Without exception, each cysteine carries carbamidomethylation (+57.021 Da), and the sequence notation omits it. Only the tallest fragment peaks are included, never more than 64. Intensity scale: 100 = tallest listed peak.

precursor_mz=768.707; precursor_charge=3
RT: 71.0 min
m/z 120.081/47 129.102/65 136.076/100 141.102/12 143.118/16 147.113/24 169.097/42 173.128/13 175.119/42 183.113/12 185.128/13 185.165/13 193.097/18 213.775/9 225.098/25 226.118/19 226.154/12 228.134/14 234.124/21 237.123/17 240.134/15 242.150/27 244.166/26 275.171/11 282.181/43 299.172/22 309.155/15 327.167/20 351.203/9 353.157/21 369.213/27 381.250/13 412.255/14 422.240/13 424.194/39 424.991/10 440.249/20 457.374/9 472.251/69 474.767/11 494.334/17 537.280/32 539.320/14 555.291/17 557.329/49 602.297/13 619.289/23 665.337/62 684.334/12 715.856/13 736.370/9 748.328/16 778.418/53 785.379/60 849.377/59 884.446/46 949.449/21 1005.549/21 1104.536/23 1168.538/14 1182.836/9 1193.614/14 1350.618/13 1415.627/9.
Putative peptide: SHQAIQILGGMGYVTEM[Oxidation]PAER
Confidence: 99%
Modified residues: oxidation on M17 | Formula: C98H158N28O32S2 | Monoisotopic mass: 2303.1038 Da | Backbone bonds with an ion: 15 of 20 | Organism: Homo sapiens | Residues the ladder does not order: S1-H2, L8-G9, Y13-V14, P18-E20
Interpreted peaks:
m/z 120.081/47(unknown) 129.102/65(unknown) 136.076/100(Imm-Y) 141.102/12(unknown) 143.118/16(unknown) 147.113/24(unknown) 169.097/42(unknown) 173.128/13(unknown) 175.119/42(y1) 183.113/12(unknown) 185.128/13(unknown) 185.165/13(unknown) 193.097/18(unknown) 213.775/9(unknown) 225.098/25(b2) 226.118/19(unknown) 226.154/12(unknown) 228.134/14(int LGG) 234.124/21(unknown) 237.123/17(unknown) 240.134/15(unknown) 242.150/27(unknown) 244.166/26(unknown) 275.171/11(unknown) 282.181/43(unknown) 299.172/22(unknown) 309.155/15(unknown) 327.167/20(unknown) 351.203/9(unknown) 353.157/21(b3) 369.213/27(unknown) 381.250/13(unknown) 412.255/14(int QILG) 422.240/13(unknown) 424.194/39(b4) 424.991/10(unknown) 440.249/20(unknown) 457.374/9(unknown) 472.251/69(y4) 474.767/11(b9++) 494.334/17(unknown) 537.280/32(b5) 539.320/14(unknown) 555.291/17(y5-CH4SO) 557.329/49(unknown) 602.297/13(unknown) 619.289/23(y5) 665.337/62(b6) 684.334/12(y6-CH4SO) 715.856/13(unknown) 736.370/9(unknown) 748.328/16(y6) 778.418/53(b7) 785.379/60(y7-CH4SO) 849.377/59(y7) 884.446/46(y8-CH4SO) 949.449/21(unknown) 1005.549/21(b10) 1104.536/23(y10-CH4SO) 1168.538/14(y10) 1182.836/9(unknown) 1193.614/14(b12) 1350.618/13(unknown) 1415.627/9(unknown).

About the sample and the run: Species of origin: Homo sapiens. Fragment ions were generated by HCD.